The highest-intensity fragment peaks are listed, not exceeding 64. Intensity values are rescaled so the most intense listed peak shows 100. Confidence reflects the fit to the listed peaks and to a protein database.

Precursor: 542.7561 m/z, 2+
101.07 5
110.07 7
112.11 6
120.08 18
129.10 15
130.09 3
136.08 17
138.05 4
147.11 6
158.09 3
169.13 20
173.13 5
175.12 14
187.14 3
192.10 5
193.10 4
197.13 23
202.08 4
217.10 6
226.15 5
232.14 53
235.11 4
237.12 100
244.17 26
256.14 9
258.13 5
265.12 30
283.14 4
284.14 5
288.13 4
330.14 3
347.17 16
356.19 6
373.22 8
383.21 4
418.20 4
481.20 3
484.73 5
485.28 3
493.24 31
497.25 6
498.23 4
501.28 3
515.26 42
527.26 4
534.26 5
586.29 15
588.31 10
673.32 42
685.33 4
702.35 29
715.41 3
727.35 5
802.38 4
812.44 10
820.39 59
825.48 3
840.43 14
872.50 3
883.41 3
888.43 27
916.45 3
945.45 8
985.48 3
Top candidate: TYFSAPAN[Deamidated]GR
Chance of being right: 99%
Lower-ranked matches: none close
Mods: deamidation on N8; Formula: C48H69N13O16; Calculated mass: 1083.4985 Da; Mass error: -0.8 ppm; Bonds covered: 8 of 9; Species: Homo sapiens; Measured neutral mass: 1083.498 Da; Order not fixed by the main ion series: T1-Y2
What each peak is:
101.07 5 ?
110.07 7 ?
112.11 6 ?
120.08 18 F immonium
129.10 15 ?
130.09 3 ?
136.08 17 Y immonium
138.05 4 ?
147.11 6 ?
158.09 3 y1-NH3
169.13 20 ?
173.13 5 ?
175.12 14 y1
187.14 3 ?
192.10 5 ?
193.10 4 ?
197.13 23 ?
202.08 4 ?
217.10 6 FS-H2O internal
226.15 5 ?
232.14 53 y2
235.11 4 FS internal
237.12 100 a2
244.17 26 ?
256.14 9 ?
258.13 5 y5 2+
265.12 30 b2
283.14 4 ?
284.14 5 ?
288.13 4 ?
330.14 3 y3-NH3
347.17 16 y3
356.19 6 ?
373.22 8 ?
383.21 4 ?
418.20 4 y4
481.20 3 b4-H2O
484.73 5 ?
485.28 3 ?
493.24 31 ?
497.25 6 ?
498.23 4 y5-NH3
501.28 3 ?
515.26 42 y5
527.26 4 ?
534.26 5 ?
586.29 15 y6
588.31 10 ?
673.32 42 y7
685.33 4 ?
702.35 29 ?
715.41 3 ?
727.35 5 ?
802.38 4 y8-H2O
812.44 10 ?
820.39 59 y8
825.48 3 ?
840.43 14 ?
872.50 3 ?
883.41 3 ?
888.43 27 ?
916.45 3 ?
945.45 8 ?
985.48 3 ?

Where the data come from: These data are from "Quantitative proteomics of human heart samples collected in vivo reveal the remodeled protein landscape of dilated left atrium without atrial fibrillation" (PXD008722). The sample was prepared from Homo sapiens. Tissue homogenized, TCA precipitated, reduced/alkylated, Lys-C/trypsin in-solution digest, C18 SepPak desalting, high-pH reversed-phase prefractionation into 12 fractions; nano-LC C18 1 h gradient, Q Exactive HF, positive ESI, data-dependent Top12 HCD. Experimental condition: material: right atrium biopsy; clinical group: mitral valve regurgitation; fraction: 3. Protein cleavage by trypsin. Spectra were acquired by HCD fragmentation.